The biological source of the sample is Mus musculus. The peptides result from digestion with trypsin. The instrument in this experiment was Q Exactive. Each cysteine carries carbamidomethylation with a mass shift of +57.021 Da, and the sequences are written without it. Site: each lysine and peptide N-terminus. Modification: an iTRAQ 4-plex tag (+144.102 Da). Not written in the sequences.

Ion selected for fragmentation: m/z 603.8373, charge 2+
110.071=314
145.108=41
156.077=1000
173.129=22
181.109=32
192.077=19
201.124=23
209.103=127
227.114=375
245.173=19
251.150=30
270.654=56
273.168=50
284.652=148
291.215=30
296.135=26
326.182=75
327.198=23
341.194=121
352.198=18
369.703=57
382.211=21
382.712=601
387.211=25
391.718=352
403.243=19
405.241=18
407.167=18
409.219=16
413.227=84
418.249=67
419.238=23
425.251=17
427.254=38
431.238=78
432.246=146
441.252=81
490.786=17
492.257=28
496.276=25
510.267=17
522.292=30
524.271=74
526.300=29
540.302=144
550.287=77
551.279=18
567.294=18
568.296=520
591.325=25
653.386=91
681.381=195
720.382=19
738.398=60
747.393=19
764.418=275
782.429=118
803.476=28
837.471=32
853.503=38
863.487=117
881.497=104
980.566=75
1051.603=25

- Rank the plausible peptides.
  QGTHITVVAH (99%)

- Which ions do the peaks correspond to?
  - 110.071: H immonium
- 145.108: tag ion
- 156.077: y1+
- 173.129: TV-CO internal
- 201.124: TV internal
- 209.103: y2-H2O+
- 227.114: y2+
- 245.173: a1+
- 251.150: HI internal
- 273.168: b1+
- 296.135: GTH internal
- 326.182: y3+
- 341.194: b5++
- 352.198: THI internal
- 382.712: b6-H2O++
- 391.718: b6++
- 403.243: a3+
- 409.219: GTHI internal
- 413.227: b3-H2O+
- 425.251: y4+
- 431.238: b3+
- 432.246: b7-H2O++
- 441.252: b7++
- 490.786: b8++
- 526.300: y5+
- 540.302: a4+
- 550.287: b4-H2O+
- 568.296: b4+
- 653.386: a5+
- 681.381: b5+
- 764.418: b6-H2O+
- 782.429: b6+
- 853.503: a7+
- 863.487: b7-H2O+
- 881.497: b7+
- 980.566: b8+
- 1051.603: b9+

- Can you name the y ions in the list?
  y1, y2, y3, y4 and y5.

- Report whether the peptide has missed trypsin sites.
  No, none.

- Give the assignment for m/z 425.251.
  The peak at m/z 425.251 is assigned to y4+, which represents the last 4 residues (VVAH), charge 1+.